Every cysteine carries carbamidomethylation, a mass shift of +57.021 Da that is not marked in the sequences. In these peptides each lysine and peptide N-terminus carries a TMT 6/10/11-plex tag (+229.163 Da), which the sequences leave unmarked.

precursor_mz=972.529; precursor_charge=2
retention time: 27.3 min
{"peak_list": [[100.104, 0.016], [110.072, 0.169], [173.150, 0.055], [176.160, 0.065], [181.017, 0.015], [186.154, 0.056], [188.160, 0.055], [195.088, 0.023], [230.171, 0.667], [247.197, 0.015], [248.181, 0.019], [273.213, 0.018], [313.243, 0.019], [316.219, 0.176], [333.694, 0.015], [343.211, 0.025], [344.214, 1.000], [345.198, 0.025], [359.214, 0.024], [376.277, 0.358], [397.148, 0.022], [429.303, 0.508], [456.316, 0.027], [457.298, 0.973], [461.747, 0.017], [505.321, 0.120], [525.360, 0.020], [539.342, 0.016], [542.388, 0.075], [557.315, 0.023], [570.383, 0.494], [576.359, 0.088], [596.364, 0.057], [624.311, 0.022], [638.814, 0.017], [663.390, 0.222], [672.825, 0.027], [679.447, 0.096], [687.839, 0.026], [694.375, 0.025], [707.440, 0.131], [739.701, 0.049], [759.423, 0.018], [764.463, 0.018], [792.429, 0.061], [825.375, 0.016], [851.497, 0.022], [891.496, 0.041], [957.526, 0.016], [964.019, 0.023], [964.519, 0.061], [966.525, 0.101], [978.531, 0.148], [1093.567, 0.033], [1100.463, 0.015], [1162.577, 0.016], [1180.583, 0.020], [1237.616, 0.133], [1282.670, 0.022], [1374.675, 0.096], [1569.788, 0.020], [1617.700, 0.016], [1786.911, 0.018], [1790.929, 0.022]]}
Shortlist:
1. NIIHGSDSVESAEK (99%)
Molecular formula: C77[13C]8H140N20[15N]2O29; Theoretical neutral mass: 1943.0366 Da; Explained intensity: 86%; Bond coverage: 13 of 13; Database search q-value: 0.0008; Measured neutral mass: 1943.043 Da; Residues whose order the peaks leave open: none
Peak identities: b1 = 344.214; b2 = 457.298; cleaved tag = 230.171; a2 = 429.303; b3 = 570.383; y1 = 376.277; y4 = 663.390; a1 = 316.219; immonium H = 110.072; y7 = 978.531; y10 = 1237.616; b4 = 707.440; y2 = 505.321; b7 = 966.525; a4 = 679.447; y11 = 1374.675; y3 = 576.359; a3 = 542.388; y5 = 792.429; y6 = 891.496; y8 = 1093.567; y11^2 = 687.839; p-NH3^2 = 964.019; internal-HG = 195.088; b6 = 851.497; internal-HGSD = 397.148; y9 = 1180.583; b5 = 764.463; y9-H2O = 1162.577

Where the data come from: Sampled organism(s): Mus musculus. The protease used was trypsin. For these measurements the instrument was Q Exactive and fragmentation was done by HCD.